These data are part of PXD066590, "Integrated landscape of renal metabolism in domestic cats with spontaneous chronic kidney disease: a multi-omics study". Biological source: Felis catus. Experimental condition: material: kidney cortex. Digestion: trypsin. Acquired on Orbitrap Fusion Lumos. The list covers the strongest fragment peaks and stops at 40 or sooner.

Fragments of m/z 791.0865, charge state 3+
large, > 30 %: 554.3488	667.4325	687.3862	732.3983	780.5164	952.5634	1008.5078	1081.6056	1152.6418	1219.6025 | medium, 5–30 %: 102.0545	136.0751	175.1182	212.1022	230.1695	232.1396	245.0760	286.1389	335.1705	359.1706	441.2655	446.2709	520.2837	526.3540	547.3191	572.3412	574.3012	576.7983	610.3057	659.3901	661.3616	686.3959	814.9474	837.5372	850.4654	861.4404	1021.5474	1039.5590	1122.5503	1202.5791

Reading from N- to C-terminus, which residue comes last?
That is arginine (R).

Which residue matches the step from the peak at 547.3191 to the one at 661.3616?
Peak-to-peak difference 114.0425; matches asparagine (N), residue mass 114.0429.

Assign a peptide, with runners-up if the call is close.
1. [+229.1629]-PGGLLLGDEAPNFEANTTIGR (near certain, 99%)

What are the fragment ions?
102.0545 imm(E), 175.1182 y1, 212.1022 internal PN, 230.1695 cleaved tag, 232.1396 y2, 245.0760 internal DE, 286.1389 internal LGD, 359.1706 internal PNF, 441.2655 b3, 446.2709 y4, 526.3540 a4, 547.3191 y5, 554.3488 b4, 610.3057 y11 2+, 661.3616 y6, 667.4325 b5, 732.3983 y7, 780.5164 b6, 837.5372 b7, 861.4404 y8, 952.5634 b8, 1008.5078 y9, 1081.6056 b9, 1122.5503 y10, 1152.6418 b10, 1202.5791 y11-NH3, 1219.6025 y11